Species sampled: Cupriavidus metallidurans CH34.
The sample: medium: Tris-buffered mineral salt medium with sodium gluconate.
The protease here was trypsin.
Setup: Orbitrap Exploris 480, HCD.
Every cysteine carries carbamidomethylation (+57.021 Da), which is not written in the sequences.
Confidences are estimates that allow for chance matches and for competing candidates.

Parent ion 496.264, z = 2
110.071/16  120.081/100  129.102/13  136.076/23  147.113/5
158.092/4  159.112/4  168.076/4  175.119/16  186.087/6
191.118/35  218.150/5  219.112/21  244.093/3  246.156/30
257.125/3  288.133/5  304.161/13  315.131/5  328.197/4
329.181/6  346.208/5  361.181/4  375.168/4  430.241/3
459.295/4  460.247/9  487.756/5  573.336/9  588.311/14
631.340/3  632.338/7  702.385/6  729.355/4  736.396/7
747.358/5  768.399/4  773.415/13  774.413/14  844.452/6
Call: FAANELQAK
Match confidence: almost certain, 98%
Matched intensity: 56%; Backbone bonds with an ion: 7 of 8; Source protein: Leucine/isoleucine/valine transporter subunit, ATP-binding component of ABC superfamily (livF5, Q1LHI5); Protein positions: 223-231; Taxon: Cupriavidus metallidurans; Neutral mass: 990.513 Da; Stretches of unproven order: N4-E5
Identified fragments:
| m/z | ion |
|---|---|
| 120.081 | immonium F |
| 191.118 | a2 |
| 219.112 | b2 |
| 773.415 | y7 |
| 129.102 | y1-H2O |
| 844.452 | y8 |
| 329.181 | y3-NH3 |
| 186.087 | internal AN |
| 702.385 | y6 |
| 315.131 | internal ANE |
| 487.756 | p-NH3²⁺ |
| 147.113 | y1 |
| 346.208 | y3 |
| 218.150 | y2 |
| 459.295 | y4 |
| 328.197 | y3-H2O |
| 158.092 | internal AN-CO |
| 244.093 | internal NE |
| 257.125 | internal AAN |